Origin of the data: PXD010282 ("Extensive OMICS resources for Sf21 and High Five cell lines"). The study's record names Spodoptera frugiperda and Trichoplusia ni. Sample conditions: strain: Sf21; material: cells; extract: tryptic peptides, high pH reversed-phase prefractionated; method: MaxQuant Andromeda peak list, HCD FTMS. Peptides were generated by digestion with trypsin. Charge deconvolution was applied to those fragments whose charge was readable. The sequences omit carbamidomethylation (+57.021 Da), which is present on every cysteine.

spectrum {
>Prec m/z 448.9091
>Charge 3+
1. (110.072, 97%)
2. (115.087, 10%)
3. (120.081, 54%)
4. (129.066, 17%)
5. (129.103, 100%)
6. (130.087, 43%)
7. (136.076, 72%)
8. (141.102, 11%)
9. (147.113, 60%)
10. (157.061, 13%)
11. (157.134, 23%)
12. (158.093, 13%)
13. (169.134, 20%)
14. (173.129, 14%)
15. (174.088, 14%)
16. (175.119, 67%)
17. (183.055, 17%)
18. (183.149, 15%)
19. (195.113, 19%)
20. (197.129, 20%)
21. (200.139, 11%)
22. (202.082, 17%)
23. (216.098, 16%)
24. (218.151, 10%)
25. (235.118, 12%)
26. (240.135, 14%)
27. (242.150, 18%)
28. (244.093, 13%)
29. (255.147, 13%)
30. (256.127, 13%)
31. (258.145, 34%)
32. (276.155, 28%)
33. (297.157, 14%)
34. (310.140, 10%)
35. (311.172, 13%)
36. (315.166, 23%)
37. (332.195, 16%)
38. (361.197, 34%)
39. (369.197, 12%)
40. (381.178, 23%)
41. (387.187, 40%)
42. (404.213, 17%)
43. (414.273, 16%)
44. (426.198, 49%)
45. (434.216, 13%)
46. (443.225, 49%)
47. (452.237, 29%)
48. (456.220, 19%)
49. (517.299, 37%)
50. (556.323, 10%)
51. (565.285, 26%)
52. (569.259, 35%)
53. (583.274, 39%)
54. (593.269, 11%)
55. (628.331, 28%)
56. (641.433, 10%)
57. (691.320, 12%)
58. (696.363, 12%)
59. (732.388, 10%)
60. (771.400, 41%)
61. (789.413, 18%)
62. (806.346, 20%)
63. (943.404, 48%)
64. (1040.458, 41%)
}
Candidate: KADQLGSQLQEK, probability 0.99
Explained intensity: 36%
Measured neutral mass: 1343.705 Da
Peak identities: 147.113: y1+; 276.155: y2+; 404.213: y3+; 517.299: y4+; 732.388: y6+; 789.413: y7+; 200.139: b2+; 315.166: b3+; 443.225: b4+; 129.103: y1-H2O+; 130.087: y1-NH3+; 258.145: y2-H2O+; 387.187: y3-NH3+; 628.331: y5-NH3+; 771.400: y7-H2O+; 297.157: b3-H2O+; 426.198: b4-NH3+